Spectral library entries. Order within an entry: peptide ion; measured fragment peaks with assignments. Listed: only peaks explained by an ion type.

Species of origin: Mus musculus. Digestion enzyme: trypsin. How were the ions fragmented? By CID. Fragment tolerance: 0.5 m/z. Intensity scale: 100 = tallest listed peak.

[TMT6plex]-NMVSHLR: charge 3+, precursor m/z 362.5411
175.06(3.49) "y(1)"
213.31(11.00) "y(3)++"
256.73(20.74) "y(4)++"
288.08(18.99) "y(2)"
306.17(3.96) "y(5)++"
331.26(13.04) "b(4)++"
344.26(28.91) "b(1)"
356.60(49.39) "p-H2O+++"
390.67(2.70) "b(5)-H2O++"
399.74(5.98) "b(5)++"
425.27(24.61) "y(3)"
426.19(2.65) "y(3) M+1"
456.34(3.75) "b(6)++"
475.24(73.29) "b(2)"
476.19(10.66) "b(2) M+1"
512.24(100.00) "y(4)"
513.19(13.22) "y(4) M+1"
574.25(12.43) "b(3)"
575.26(2.77) "b(3) M+1"
611.16(3.81) "y(5)"
661.28(6.79) "b(4)"
Assignment confidence: near certain

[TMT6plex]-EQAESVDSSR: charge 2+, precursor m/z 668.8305
331.22(8.06) "a(1)"
349.13(62.84) "y(3)"
350.03(1.67) "y(3) M+1"
359.21(8.98) "b(1)"
447.06(3.61) "y(4)-NH3"
487.15(5.36) "b(2)"
558.25(7.25) "b(3)"
650.33(22.45) "y(6)"
651.37(4.21) "y(6) M+1"
659.88(38.82) "p-H2O++"
687.29(18.93) "b(4)"
688.26(1.94) "b(4) M+1"
774.28(5.03) "b(5)"
779.23(4.21) "y(7)"
850.26(4.78) "y(8)"
855.29(4.63) "b(6)-H2O"
873.28(8.47) "b(6)"
978.36(15.98) "y(9)"
988.35(100.00) "b(7)"
989.51(9.12) "b(7) M+1"
1075.35(7.58) "b(8)"
1162.41(5.55) "b(9)"
Assignment confidence: near certain

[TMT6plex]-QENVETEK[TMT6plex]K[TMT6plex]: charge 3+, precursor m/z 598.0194
367.24(50.72) "y(2)++"
376.17(20.00) "y(1)"
431.79(9.38) "y(3)++"
482.34(100.00) "y(4)++"
487.15(26.02) "b(2)"
583.23(43.95) "b(3)-H2O"
592.06(96.00) "p-H2O+++"
601.14(8.88) "b(3)"
653.34(49.26) "y(7)++"
700.23(15.86) "b(4)"
708.89(36.91) "b(8)++ or y(8)-H2O++"
717.86(71.21) "y(8)++"
829.18(41.04) "b(5)"
830.12(4.49) "b(5) M+1"
963.52(6.07) "y(4)"
1059.22(13.33) "b(7)"
1060.21(4.59) "b(7) M+1"
Assignment confidence: near certain

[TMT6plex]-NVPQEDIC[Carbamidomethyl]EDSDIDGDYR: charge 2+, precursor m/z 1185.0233
338.27(56.37) "y(2)"
344.25(14.46) "b(1)"
415.26(16.14) "a(2)"
443.29(61.71) "b(2)"
444.36(10.54) "b(2) M+1"
510.27(84.93) "y(4)"
511.21(16.38) "y(4) M+1"
625.15(6.45) "y(5)"
668.36(7.20) "b(4)"
738.25(72.08) "y(6)"
739.25(27.47) "y(6) M+1"
797.28(26.72) "b(5)"
912.42(100.00) "b(6)"
913.42(45.11) "b(6) M+1"
922.14(6.59) "y(8)-H2O"
940.24(95.24) "y(8)"
964.04(7.41) "y(16)++"
1025.46(15.89) "b(7)"
1157.38(13.93) "a(8)"
1167.56(18.57) "b(8)-H2O"
1314.55(11.83) "b(9)"
1344.23(13.88) "y(11)"
1345.24(8.97) "y(11) M+1"
1429.49(57.59) "b(10)"
1457.47(57.38) "y(12)"
1516.40(9.80) "b(11)"
1572.53(11.30) "y(13)"
1631.58(44.55) "b(12)"
1859.54(49.58) "b(14)"
1926.56(49.84) "y(16)"
Assignment confidence: near certain

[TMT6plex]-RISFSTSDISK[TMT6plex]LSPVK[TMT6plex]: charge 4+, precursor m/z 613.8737
376.21(4.92) "y(1)"
505.01(52.44) "b(7)++"
562.41(23.13) "b(8)++"
608.94(100.00) "y(7)++"
618.81(2.60) "b(9)++"
665.48(15.94) "y(8)++"
723.06(82.96) "y(9)++"
772.56(40.43) "y(5)"
808.04(14.84) "y(11)-H2O++"
Assignment confidence: very likely